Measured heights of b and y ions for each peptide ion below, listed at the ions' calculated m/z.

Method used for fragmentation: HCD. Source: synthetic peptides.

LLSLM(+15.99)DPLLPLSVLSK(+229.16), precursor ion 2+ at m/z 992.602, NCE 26
m/z 227.175, intensity 3, assignment b2
m/z 314.207, intensity 5, assignment b3
m/z 376.276, intensity 6, assignment y1
m/z 463.308, intensity 7, assignment y2
m/z 574.327, intensity 4, assignment b5
m/z 576.392, intensity 8, assignment y3
m/z 648.429, intensity 5, assignment y10^2+
m/z 675.460, intensity 4, assignment y4
m/z 689.354, intensity 12, assignment b6
m/z 762.492, intensity 5, assignment y5
m/z 779.460, intensity 3, assignment y12^2+
m/z 786.407, intensity 9, assignment b7
m/z 875.576, intensity 2, assignment y6
m/z 879.518, intensity 5, assignment y14^2+
m/z 899.491, intensity 8, assignment b8
m/z 972.629, intensity 100, assignment y7
m/z 1012.575, intensity 18, assignment b9
m/z 1085.713, intensity 10, assignment y8
m/z 1198.797, intensity 3, assignment y9
m/z 1222.712, intensity 2, assignment b11
m/z 1295.850, intensity 29, assignment y10
m/z 1410.877, intensity 11, assignment y11
m/z 1557.912, intensity 5, assignment y12

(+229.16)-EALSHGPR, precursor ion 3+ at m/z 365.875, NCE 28
m/z 175.119, intensity 67, assignment y1
m/z 233.630, intensity 53, assignment y4^2+
m/z 272.172, intensity 20, assignment y2
m/z 277.146, intensity 16, assignment y5^2+
m/z 329.193, intensity 100, assignment y3
m/z 359.213, intensity 33, assignment b1
m/z 369.206, intensity 4, assignment y7^2+
m/z 384.216, intensity 5, assignment b5^2+
m/z 412.727, intensity 4, assignment b6^2+
m/z 430.250, intensity 94, assignment b2
m/z 466.252, intensity 37, assignment y4
m/z 543.334, intensity 60, assignment b3
m/z 553.284, intensity 27, assignment y5
m/z 630.366, intensity 49, assignment b4
m/z 666.368, intensity 2, assignment y6
m/z 737.405, intensity 3, assignment y7

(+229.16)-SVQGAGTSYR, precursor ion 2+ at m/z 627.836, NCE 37
m/z 175.119, intensity 100, assignment y1
m/z 317.202, intensity 92, assignment b1
m/z 338.182, intensity 17, assignment y2
m/z 416.271, intensity 60, assignment b2
m/z 425.214, intensity 15, assignment y3
m/z 526.262, intensity 6, assignment y4
m/z 544.329, intensity 68, assignment b3
m/z 583.283, intensity 20, assignment y5
m/z 601.351, intensity 69, assignment b4
m/z 654.321, intensity 15, assignment y6
m/z 672.388, intensity 69, assignment b5
m/z 711.342, intensity 67, assignment y7
m/z 729.409, intensity 67, assignment b6
m/z 830.457, intensity 54, assignment b7
m/z 839.401, intensity 76, assignment y8
m/z 917.489, intensity 60, assignment b8
m/z 938.469, intensity 64, assignment y9
m/z 1080.552, intensity 39, assignment b9

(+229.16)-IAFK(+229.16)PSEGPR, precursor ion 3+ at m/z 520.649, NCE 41
m/z 175.119, intensity 45, assignment y1
m/z 272.172, intensity 11, assignment y2
m/z 321.664, intensity 1, assignment y6^2+
m/z 329.193, intensity 100, assignment y3
m/z 343.254, intensity 43, assignment b1
m/z 414.291, intensity 35, assignment b2
m/z 458.236, intensity 6, assignment y4
m/z 459.812, intensity 60, assignment b4^2+
m/z 500.293, intensity 8, assignment y7^2+
m/z 508.339, intensity 2, assignment b5^2+
m/z 545.268, intensity 7, assignment y5
m/z 551.855, intensity 19, assignment b6^2+
m/z 561.360, intensity 23, assignment b3
m/z 573.827, intensity 14, assignment y8^2+
m/z 609.346, intensity 48, assignment y9^2+
m/z 616.376, intensity 34, assignment b7^2+
m/z 642.321, intensity 57, assignment y6
m/z 644.887, intensity 24, assignment b8^2+
m/z 918.618, intensity 1, assignment b4
m/z 999.578, intensity 4, assignment y7
m/z 1146.647, intensity 5, assignment y8
m/z 1217.684, intensity 7, assignment y9

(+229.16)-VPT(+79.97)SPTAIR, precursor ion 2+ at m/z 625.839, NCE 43
m/z 175.119, intensity 73, assignment y1
m/z 279.174, intensity 3, assignment y5^2+
m/z 288.203, intensity 25, assignment y2
m/z 329.239, intensity 100, assignment b1
m/z 359.240, intensity 7, assignment y3
m/z 426.291, intensity 3, assignment b2
m/z 460.288, intensity 4, assignment y4
m/z 557.341, intensity 15, assignment y5
m/z 644.373, intensity 13, assignment y6

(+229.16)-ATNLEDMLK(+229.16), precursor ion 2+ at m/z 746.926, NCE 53
m/z 301.207, intensity 100, assignment b1
m/z 376.276, intensity 40, assignment y1
m/z 402.255, intensity 43, assignment b2
m/z 489.360, intensity 10, assignment y2
m/z 516.298, intensity 58, assignment b3
m/z 620.400, intensity 9, assignment y3
m/z 629.382, intensity 11, assignment b4
m/z 735.427, intensity 3, assignment y4
m/z 758.425, intensity 9, assignment b5
m/z 864.470, intensity 1, assignment y5
m/z 873.452, intensity 28, assignment b6
m/z 1004.492, intensity 1, assignment b7

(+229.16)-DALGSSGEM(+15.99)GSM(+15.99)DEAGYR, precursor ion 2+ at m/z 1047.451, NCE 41
m/z 175.119, intensity 37, assignment y1
m/z 338.182, intensity 6, assignment y2
m/z 345.197, intensity 100, assignment b1
m/z 395.204, intensity 11, assignment y3
m/z 416.234, intensity 80, assignment b2
m/z 466.241, intensity 47, assignment y4
m/z 529.318, intensity 44, assignment b3
m/z 586.340, intensity 26, assignment b4
m/z 595.283, intensity 82, assignment y5
m/z 673.372, intensity 24, assignment b5
m/z 710.310, intensity 11, assignment y6
m/z 760.404, intensity 13, assignment b6
m/z 817.425, intensity 15, assignment b7
m/z 857.346, intensity 2, assignment y7
m/z 946.468, intensity 24, assignment b8

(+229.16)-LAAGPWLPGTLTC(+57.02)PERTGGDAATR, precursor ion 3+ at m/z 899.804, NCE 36
m/z 175.119, intensity 31, assignment y1
m/z 276.167, intensity 3, assignment y2
m/z 343.254, intensity 45, assignment b1
m/z 347.204, intensity 3, assignment y3
m/z 414.291, intensity 48, assignment b2
m/z 418.241, intensity 100, assignment y4
m/z 452.733, intensity 13, assignment y9^2+
m/z 485.328, intensity 42, assignment b3
m/z 533.268, intensity 2, assignment y5
m/z 542.350, intensity 52, assignment b4
m/z 565.781, intensity 8, assignment y11^2+
m/z 590.289, intensity 2, assignment y6
m/z 639.403, intensity 4, assignment b5
m/z 645.796, intensity 3, assignment y12^2+
m/z 647.311, intensity 7, assignment y7
m/z 696.320, intensity 2, assignment y13^2+
m/z 748.358, intensity 9, assignment y8
m/z 752.862, intensity 2, assignment y14^2+
m/z 803.386, intensity 2, assignment y15^2+
m/z 825.482, intensity 54, assignment b6
m/z 831.897, intensity 3, assignment y16^2+
m/z 880.423, intensity 57, assignment y17^2+
m/z 904.460, intensity 4, assignment y9
m/z 936.965, intensity 11, assignment y18^2+
m/z 938.566, intensity 56, assignment b7
m/z 975.527, intensity 2, assignment b16^2+
m/z 1030.005, intensity 4, assignment y19^2+
m/z 1078.531, intensity 37, assignment y20^2+
m/z 1107.042, intensity 48, assignment y21^2+
m/z 1130.555, intensity 3, assignment y11
m/z 1140.586, intensity 47, assignment b20^2+
m/z 1142.561, intensity 36, assignment y22^2+
m/z 1176.104, intensity 3, assignment b21^2+
m/z 1178.079, intensity 52, assignment y23^2+
m/z 1193.688, intensity 3, assignment b10
m/z 1211.623, intensity 2, assignment b22^2+
m/z 1262.147, intensity 13, assignment b23^2+
m/z 1759.839, intensity 3, assignment y17

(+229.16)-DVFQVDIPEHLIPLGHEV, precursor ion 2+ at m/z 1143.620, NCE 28
m/z 345.197, intensity 1, assignment b1
m/z 384.188, intensity 1, assignment y3
m/z 441.209, intensity 1, assignment y4
m/z 444.266, intensity 1, assignment b2
m/z 591.334, intensity 1, assignment b3
m/z 651.346, intensity 18, assignment y6
m/z 705.367, intensity 1, assignment b10^2+
m/z 719.393, intensity 1, assignment b4
m/z 761.909, intensity 2, assignment b11^2+
m/z 764.430, intensity 2, assignment y7
m/z 818.461, intensity 5, assignment b5
m/z 923.519, intensity 1, assignment b14^2+
m/z 933.488, intensity 5, assignment b6
m/z 1020.559, intensity 2, assignment b16^2+
m/z 1046.572, intensity 6, assignment b7
m/z 1085.081, intensity 4, assignment b17^2+
m/z 1143.616, intensity 100, assignment y10
m/z 1240.668, intensity 3, assignment y11
m/z 1272.667, intensity 1, assignment b9
m/z 1353.753, intensity 2, assignment y12
m/z 1409.726, intensity 1, assignment b10
m/z 1468.779, intensity 1, assignment y13
m/z 1522.810, intensity 2, assignment b11
m/z 1567.848, intensity 1, assignment y14
m/z 1635.894, intensity 6, assignment b12

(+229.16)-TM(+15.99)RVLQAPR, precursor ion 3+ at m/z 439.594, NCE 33
m/z 175.119, intensity 43, assignment y1
m/z 272.172, intensity 30, assignment y2
m/z 292.679, intensity 3, assignment y5^2+
m/z 317.681, intensity 20, assignment b3^2+
m/z 331.218, intensity 13, assignment b1
m/z 343.209, intensity 50, assignment y3
m/z 420.264, intensity 23, assignment y7^2+
m/z 423.757, intensity 7, assignment b5^2+
m/z 471.267, intensity 100, assignment y4
m/z 478.253, intensity 7, assignment b2
m/z 487.786, intensity 27, assignment b6^2+
m/z 493.782, intensity 7, assignment y8^2+
m/z 523.305, intensity 33, assignment b7^2+
m/z 571.831, intensity 10, assignment b8^2+
m/z 584.352, intensity 63, assignment y5
m/z 683.420, intensity 40, assignment y6

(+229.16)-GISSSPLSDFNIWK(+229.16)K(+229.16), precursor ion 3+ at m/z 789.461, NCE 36
m/z 287.192, intensity 34, assignment b1
m/z 367.270, intensity 10, assignment y2^2+
m/z 376.276, intensity 68, assignment y1
m/z 400.276, intensity 42, assignment b2
m/z 460.310, intensity 35, assignment y3^2+
m/z 487.308, intensity 25, assignment b3
m/z 516.852, intensity 26, assignment y4^2+
m/z 573.874, intensity 16, assignment y5^2+
m/z 574.340, intensity 34, assignment b4
m/z 647.408, intensity 99, assignment y6^2+
m/z 661.372, intensity 100, assignment b5
m/z 704.921, intensity 9, assignment y7^2+
m/z 733.534, intensity 44, assignment y2
m/z 748.437, intensity 12, assignment y8^2+
m/z 804.979, intensity 2, assignment y9^2+
m/z 853.506, intensity 37, assignment y10^2+
m/z 871.509, intensity 27, assignment b7
m/z 897.022, intensity 12, assignment y11^2+
m/z 919.613, intensity 73, assignment y3
m/z 940.538, intensity 9, assignment y12^2+
m/z 958.541, intensity 14, assignment b8
m/z 984.054, intensity 19, assignment y13^2+
m/z 996.054, intensity 16, assignment b14^2+
m/z 1032.697, intensity 17, assignment y4
m/z 1040.596, intensity 4, assignment y14^2+
m/z 1073.568, intensity 83, assignment b9
m/z 1146.740, intensity 18, assignment y5
m/z 1220.636, intensity 10, assignment b10
m/z 1293.808, intensity 9, assignment y6
m/z 1334.679, intensity 27, assignment b11
m/z 1408.835, intensity 7, assignment y7
m/z 1447.763, intensity 12, assignment b12
m/z 1495.867, intensity 9, assignment y8
m/z 1608.951, intensity 2, assignment y9
m/z 1633.842, intensity 3, assignment b13
m/z 1706.004, intensity 7, assignment y10

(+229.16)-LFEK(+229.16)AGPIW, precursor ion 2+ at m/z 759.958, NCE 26
m/z 205.097, intensity 2, assignment y1
m/z 343.254, intensity 9, assignment b1
m/z 415.234, intensity 3, assignment y3
m/z 488.815, intensity 5, assignment b4^2+
m/z 490.323, intensity 3, assignment b2
m/z 524.334, intensity 10, assignment b5^2+
m/z 552.845, intensity 12, assignment b6^2+
m/z 601.371, intensity 6, assignment b7^2+
m/z 619.365, intensity 7, assignment b3
m/z 657.913, intensity 100, assignment b8^2+
m/z 900.550, intensity 8, assignment y6
m/z 976.623, intensity 4, assignment b4
m/z 1029.593, intensity 4, assignment y7
m/z 1047.660, intensity 6, assignment b5
m/z 1104.682, intensity 8, assignment b6
m/z 1176.661, intensity 13, assignment y8